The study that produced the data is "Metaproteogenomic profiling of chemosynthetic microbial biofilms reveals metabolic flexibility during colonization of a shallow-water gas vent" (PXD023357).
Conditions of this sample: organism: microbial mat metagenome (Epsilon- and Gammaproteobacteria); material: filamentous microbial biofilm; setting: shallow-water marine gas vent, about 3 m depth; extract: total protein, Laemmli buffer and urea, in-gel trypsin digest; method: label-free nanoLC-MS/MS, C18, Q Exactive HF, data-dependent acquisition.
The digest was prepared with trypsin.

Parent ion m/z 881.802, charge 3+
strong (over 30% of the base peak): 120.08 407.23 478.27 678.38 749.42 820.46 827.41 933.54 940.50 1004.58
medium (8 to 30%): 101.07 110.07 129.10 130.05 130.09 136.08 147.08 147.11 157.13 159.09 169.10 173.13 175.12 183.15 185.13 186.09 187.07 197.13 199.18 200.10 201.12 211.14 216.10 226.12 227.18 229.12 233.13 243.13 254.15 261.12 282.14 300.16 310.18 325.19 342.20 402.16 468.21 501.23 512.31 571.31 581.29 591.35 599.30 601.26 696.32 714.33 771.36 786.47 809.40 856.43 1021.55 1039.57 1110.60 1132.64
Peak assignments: 147.11 y1, 310.18 y2, 407.23 y3, 478.27 y4, 591.35 y5, 678.38 y6, 749.42 y7, 820.46 y8, 933.54 y9, 1004.58 y10, 1132.64 y11, 187.07 b2, 300.16 b3, 599.30 b6, 714.33 b7, 827.41 b8, 940.50 b9, 1039.57 b10, 1110.60 b11, 129.10 y1-H2O, 130.09 y1-NH3, 147.08 y2-NH3(2+), 282.14 b3-H2O, 468.21 b5-H2O, 581.29 b6-H2O, 696.32 b7-H2O, 809.40 b8-H2O, 1021.55 b10-H2O, 571.31 a6, 157.13 int(AL-CO), 169.10 int(AP), 173.13 int(SI-CO), 185.13 int(AL), 186.09 int(AN), 199.18 int(LI-CO), 200.10 int(AQ), 201.12 int(SI), 216.10 int(NT), 227.18 int(LI), 229.12 int(ID), 233.13 int(PY-CO), 243.13 int(IE), 261.12 int(PY), 342.20 int(IDL), 402.16 int(ANTD), 101.07 imm. Q, 136.08 imm. Y
Possible peptides: {"EGIEGIDLIVANTDAQALAASIAPYK": 0.99}
Modified residues: none; Calculated mass: 2642.3803 Da; Backbone bonds with an ion: 19 of 25; Stretches of unproven order: E1-G2, E4-I6, N12-A15